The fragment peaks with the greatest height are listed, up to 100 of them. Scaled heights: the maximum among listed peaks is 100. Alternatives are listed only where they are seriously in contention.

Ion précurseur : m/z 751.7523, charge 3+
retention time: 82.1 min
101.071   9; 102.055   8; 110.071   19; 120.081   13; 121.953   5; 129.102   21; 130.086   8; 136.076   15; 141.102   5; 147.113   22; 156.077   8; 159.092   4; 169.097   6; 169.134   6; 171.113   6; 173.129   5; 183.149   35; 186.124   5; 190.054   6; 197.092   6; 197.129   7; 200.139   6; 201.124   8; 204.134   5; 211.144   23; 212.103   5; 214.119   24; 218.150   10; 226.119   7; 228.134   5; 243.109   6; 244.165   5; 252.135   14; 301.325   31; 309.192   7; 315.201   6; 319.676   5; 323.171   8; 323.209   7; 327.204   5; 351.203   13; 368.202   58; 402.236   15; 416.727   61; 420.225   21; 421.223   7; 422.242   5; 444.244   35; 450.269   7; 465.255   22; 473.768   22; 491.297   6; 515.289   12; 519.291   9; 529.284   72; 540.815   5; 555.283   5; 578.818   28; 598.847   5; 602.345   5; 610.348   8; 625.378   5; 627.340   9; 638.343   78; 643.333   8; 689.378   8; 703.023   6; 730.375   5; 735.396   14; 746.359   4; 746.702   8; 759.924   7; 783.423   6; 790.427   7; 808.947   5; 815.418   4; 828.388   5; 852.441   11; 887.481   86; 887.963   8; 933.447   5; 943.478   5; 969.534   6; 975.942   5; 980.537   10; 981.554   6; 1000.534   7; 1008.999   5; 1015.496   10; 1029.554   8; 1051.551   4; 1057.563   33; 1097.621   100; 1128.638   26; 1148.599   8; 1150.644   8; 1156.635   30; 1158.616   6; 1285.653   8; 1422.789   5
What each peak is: 1097.621 [y11], 887.481 [y9], 638.343 [b6], 529.284 [b10^2], 416.727 [b8^2], 368.202 [b7^2], 183.149 [int. PL-CO], 444.244 [y9^2], 1057.563 [b10], 1156.635 [b11], 578.818 [b11^2], 1128.638 [a11], 211.144 [int. PL], 147.113 [y1], 465.255 [b9^2], 129.102 [y1-H2O], 420.225 [int. PPPQ], 402.236 [y4], 735.396 [b7], 218.150 [y2], 519.291 [int. PPPQV], 627.340 [b12^2], 101.071 [immonium Q], 130.086 [y1-NH3], 689.378 [y7], 610.348 [a6], 201.124 [y2-NH3], 323.171 [int. PPQ], 197.129 [int. PV], 226.119 [int. PQ], 759.924 [y15^2], 790.427 [y8], 315.201 [y3], 169.134 [int. PV-CO], 200.139 [y2-H2O], 169.097 [int. PA], 228.134 [int. QV], 319.676 [b6^2], 602.345 [y6], 598.847 [y12^2], 422.242 [int. PPQV], 141.102 [int. PA-CO], 815.418 [b8-NH3]
Leading candidate: PGRPVMPPPQVPLPTSSISPAK - 0.99
PTMs: none | Theoretical neutral mass: 2252.2351 Da | Mass error: -0.0 ppm | Explained intensity: 67% | Precursor neutral mass: 2252.235 Da | Order not shown by the fragments: P1-M6, S17-I18

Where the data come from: Sampled organism(s): Mus musculus. The sample: strain: C57BL/10J; extract: SDS lysate, MED FASP LysC and trypsin digest. The protease here was trypsin. Instrument used: Q Exactive HF. Fragmentation used: HCD.